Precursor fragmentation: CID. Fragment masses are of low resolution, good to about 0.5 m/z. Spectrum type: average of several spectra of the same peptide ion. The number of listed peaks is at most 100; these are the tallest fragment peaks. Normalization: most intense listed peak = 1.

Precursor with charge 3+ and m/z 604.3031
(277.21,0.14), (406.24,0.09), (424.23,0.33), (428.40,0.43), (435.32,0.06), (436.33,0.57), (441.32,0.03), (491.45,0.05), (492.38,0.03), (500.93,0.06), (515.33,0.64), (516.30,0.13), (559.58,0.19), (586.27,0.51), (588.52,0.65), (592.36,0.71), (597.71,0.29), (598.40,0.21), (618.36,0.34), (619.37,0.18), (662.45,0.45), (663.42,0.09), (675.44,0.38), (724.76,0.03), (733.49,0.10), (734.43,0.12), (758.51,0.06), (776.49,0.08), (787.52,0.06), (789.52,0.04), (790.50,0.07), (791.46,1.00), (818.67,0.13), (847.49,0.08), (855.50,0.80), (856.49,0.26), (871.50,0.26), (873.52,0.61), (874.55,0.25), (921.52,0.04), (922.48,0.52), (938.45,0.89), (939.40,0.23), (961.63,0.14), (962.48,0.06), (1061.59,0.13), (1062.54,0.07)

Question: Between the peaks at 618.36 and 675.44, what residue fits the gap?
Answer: Gap 57.08: glycine (G), residue mass 57.02.

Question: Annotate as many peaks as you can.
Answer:
618.36,y6+
675.44,y7+ +G
776.49,y8+ +T
873.52,y9+ +P
515.33,b3+ +[iTRAQ4plex]-EQI
662.45,b4+ +F
791.46,b5+ +E
938.45,b6+ +M[Oxidation]
758.51,y8-H2O+
921.52,b6-NH3+
588.52,b9-H2O++
598.40,parent-H2O+++
516.30,b3+ iso1
619.37,y6+ iso1
663.42,b4+ iso1
874.55,y9+ iso1
939.40,b6+ iso1

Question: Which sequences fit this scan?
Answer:
  [iTRAQ4plex]-EQIFEM[Oxidation]PTGGAAIMR (99%)

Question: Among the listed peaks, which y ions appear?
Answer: y6, y7, y8 and y9.

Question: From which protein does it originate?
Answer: Photosystem I reaction center subunit II-1, chloroplastic (psaD1, Q9S7H1), residues 107 to 121; it is shared, with other genes numbering 1.

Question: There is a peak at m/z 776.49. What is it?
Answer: m/z 776.49, ion y8+, the last 8 residues (TGGAAIMR), charge 1+.